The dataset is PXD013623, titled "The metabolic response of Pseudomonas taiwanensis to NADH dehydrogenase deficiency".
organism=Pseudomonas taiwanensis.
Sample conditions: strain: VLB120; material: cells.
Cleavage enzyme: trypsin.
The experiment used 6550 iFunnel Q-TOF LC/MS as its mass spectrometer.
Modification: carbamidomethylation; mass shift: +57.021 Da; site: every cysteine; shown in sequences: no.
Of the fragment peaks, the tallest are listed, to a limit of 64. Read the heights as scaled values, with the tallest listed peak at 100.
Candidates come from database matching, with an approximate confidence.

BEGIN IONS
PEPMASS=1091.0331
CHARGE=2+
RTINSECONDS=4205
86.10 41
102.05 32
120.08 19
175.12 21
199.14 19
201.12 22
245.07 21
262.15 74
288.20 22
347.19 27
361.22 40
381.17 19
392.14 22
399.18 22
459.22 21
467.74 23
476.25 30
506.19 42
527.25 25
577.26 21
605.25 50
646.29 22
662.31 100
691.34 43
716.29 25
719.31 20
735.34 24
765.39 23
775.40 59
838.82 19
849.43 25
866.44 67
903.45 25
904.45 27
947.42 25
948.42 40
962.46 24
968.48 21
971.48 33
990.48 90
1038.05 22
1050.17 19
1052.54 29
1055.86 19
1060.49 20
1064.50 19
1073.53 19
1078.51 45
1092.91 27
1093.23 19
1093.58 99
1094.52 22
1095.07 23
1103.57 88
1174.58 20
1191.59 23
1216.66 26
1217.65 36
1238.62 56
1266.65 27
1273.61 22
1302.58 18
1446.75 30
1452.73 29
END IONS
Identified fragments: 175.12 [y1 +R], 262.15 [y2 +S], 361.22 [y3 +V], 476.25 [y4 +D], 662.31 [y6 +GE], 775.40 [y7 +I], 903.45 [y8 +Q], 990.48 [y9 +S], 1103.57 [y10 +L], 1216.66 [y11 +I], 1446.75 [y13 +TE], 201.12 [b2 +SL], 735.34 [b6], 1078.51 [b9 +TEI], 1191.59 [b10 +L], 459.22 [y4-NH3], 947.42 [b8-H2O], 1060.49 [b9-H2O], 1174.58 [b10-NH3], 86.10 [immonium L/I], 102.05 [immonium E], 904.45 [y8+i]
Shortlist:
* SLEQNYTEILSQIGEDVSR (tentative)
* SLEQNYTEILSQLGEDVSR (tentative)
Neutral mass: 2180.052 Da